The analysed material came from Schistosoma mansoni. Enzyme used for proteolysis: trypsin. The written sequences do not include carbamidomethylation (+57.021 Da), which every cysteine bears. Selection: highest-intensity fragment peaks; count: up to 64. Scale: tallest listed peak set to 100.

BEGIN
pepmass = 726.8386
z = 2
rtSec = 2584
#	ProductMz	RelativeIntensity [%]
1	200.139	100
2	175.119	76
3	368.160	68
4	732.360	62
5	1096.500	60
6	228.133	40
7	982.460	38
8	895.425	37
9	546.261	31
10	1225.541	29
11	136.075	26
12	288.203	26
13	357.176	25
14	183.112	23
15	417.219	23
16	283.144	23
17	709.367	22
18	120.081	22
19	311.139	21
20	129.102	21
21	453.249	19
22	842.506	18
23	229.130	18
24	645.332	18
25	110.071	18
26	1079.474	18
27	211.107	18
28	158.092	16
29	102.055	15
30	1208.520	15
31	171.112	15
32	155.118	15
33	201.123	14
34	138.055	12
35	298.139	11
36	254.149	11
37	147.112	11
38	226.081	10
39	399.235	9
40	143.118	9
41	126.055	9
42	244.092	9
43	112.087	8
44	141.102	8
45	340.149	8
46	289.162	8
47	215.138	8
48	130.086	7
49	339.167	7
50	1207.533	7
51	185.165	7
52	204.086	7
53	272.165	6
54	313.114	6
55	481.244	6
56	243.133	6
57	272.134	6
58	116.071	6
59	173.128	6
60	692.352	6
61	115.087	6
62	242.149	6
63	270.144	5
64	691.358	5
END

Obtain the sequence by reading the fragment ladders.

Precursor neutral mass is 1451.663 Da (m/z 726.8386, charge state 2+).

y ladder, read from the C-terminal end, beginning with water plus a proton (19.018):
y1 175.119: +156.101 = R
y2 289.162: +114.043 = N
y3 417.219: +128.057 = Q
y4 546.261: +129.042 = E
y5 645.332: +99.071 = V
y6 732.360: +87.028 = S
y7 895.425: +163.065 = Y
y8 982.460: +87.035 = S
y9 1096.500: +114.040 = N
y10 1225.541: +129.041 = E
Gap from the last y ion to MH+: 227.13 = possibly A + R, or L/I + N, or Q + V (order not shown)

b ladder as read from the N-terminus, with a proton (1.007) as the base:
b2 228.133: +227.126 = possibly A + R, or L/I + N, or Q + V (order not shown)
b3 357.176: +129.043 = E

Reading, N- to C-terminus: <227.126>ENSYSVEQNR (unresolved stretches are given as masses).

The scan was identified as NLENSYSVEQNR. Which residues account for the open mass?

227.126 Da is NL, whose residues add up to 227.127.
Calculated mass 1451.664 Da; observed 1451.663 Da.

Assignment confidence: 99%
Identified fragments:
102.055 → imm E
112.087 → imm R-NH3
136.075 → imm Y
158.092 → y1-NH3
175.119 → y1
200.139 → a2
211.107 → b2-NH3
215.138 → internal LE-CO
226.081 → internal EN-H2O
228.133 → b2
243.133 → internal LE
244.092 → internal EN
272.134 → y2-NH3
289.162 → y2
339.167 → b3-H2O
340.149 → b3-NH3
357.176 → b3
417.219 → y3
546.261 → y4
645.332 → y5
732.360 → y6
895.425 → y7
982.460 → y8
1079.474 → y9-NH3
1096.500 → y9
1207.533 → y10-H2O
1208.520 → y10-NH3
1225.541 → y10